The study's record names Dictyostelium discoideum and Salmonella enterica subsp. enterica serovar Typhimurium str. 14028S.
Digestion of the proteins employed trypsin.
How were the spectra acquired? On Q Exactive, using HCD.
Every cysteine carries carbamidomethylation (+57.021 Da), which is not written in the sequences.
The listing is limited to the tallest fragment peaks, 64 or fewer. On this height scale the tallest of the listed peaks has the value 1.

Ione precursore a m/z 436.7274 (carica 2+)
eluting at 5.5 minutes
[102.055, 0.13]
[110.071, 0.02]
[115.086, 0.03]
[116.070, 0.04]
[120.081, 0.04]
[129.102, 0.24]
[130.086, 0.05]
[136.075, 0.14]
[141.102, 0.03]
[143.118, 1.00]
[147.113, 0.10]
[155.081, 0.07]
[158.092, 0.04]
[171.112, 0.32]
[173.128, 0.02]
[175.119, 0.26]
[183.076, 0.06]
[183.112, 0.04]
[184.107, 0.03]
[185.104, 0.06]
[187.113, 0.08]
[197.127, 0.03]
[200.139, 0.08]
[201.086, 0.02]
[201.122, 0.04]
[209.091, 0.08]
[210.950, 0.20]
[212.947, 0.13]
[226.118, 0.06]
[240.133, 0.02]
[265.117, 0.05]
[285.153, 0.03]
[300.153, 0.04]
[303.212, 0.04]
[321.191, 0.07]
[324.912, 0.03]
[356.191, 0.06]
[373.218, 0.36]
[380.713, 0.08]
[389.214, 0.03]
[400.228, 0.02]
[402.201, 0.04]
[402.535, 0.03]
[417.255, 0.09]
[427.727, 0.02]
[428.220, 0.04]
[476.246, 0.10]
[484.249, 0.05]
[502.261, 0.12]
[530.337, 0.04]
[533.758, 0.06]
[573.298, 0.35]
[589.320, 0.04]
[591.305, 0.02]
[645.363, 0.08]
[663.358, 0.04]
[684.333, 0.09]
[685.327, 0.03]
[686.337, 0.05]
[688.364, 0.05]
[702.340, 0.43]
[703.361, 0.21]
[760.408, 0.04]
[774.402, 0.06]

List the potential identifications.
GLEAEPTR 99%

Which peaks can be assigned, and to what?
* 102.055 = imm(E)
* 143.118 = a2+
* 158.092 = y1-NH3+
* 171.112 = b2+
* 175.119 = y1+
* 183.076 = EA-H2O internal
* 201.086 = EA internal
* 300.153 = b3+
* 356.191 = y3-NH3+
* 373.218 = y3+
* 484.249 = y4-H2O+
* 502.261 = y4+
* 573.298 = y5+
* 684.333 = y6-H2O+
* 702.340 = y6+

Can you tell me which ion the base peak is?
The peak at m/z 143.118 belongs to a2+, i.e. the first 2 residues (GL), charge 1+, minus CO.

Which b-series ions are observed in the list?
b2 and b3.

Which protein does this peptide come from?
Ceramide synthase (crsA, Q54S87, Dictyostelium discoideum), residues 307 to 314.

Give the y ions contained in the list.
y1, y3, y4, y5 and y6.